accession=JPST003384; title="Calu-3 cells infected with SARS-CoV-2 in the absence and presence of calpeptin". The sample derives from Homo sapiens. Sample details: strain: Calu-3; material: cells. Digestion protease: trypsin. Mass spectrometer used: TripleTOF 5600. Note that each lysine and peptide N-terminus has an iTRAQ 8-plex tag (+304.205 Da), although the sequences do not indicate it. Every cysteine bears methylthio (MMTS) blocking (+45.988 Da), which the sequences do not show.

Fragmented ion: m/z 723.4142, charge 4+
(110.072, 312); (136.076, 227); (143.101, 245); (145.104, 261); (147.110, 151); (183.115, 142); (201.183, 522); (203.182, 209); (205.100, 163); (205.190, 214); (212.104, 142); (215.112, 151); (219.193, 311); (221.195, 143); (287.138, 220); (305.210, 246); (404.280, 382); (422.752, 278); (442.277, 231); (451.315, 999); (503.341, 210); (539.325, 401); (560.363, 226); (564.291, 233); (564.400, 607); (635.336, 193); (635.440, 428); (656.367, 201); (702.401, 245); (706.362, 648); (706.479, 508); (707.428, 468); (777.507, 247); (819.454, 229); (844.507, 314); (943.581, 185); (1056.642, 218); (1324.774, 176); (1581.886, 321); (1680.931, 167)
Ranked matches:
* VVGFHVLGPNAGEVTQGFAAALK | 99%
PTMs: only the fixed ones; Calculated mass: 2889.6326 Da; Intensity explained: 55%; Bonds covered: 15 of 22; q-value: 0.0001; From protein: Thioredoxin reductase 1, cytoplasmic (TXNRD1, Q16881); Species: Homo sapiens; Residues whose order the peaks leave open: G8-N10, A11-E13, T15-F18
Fragment annotation:
y1: 451.32
y2: 564.40
y4: 706.48
b4: 707.43
y3: 635.44
b1: 404.28
b13: 1581.89
b5: 844.51
Imm-H: 110.07
b5++: 422.75
y5: 777.51
whole tag: 305.21
b3: 560.36
b7: 1056.64
b2: 503.34
b6: 943.58
b10: 1324.77
b14: 1680.93
internal PN: 212.10
Probable second peptide in the scan: SGDAAIVDMVPGKPM[+15.9949]CVESFSDYPPLGR, charge 5, m/z 722.56; its peaks: y4 442.28, y5 539.33, b3 564.29, b5 706.36, b6 819.45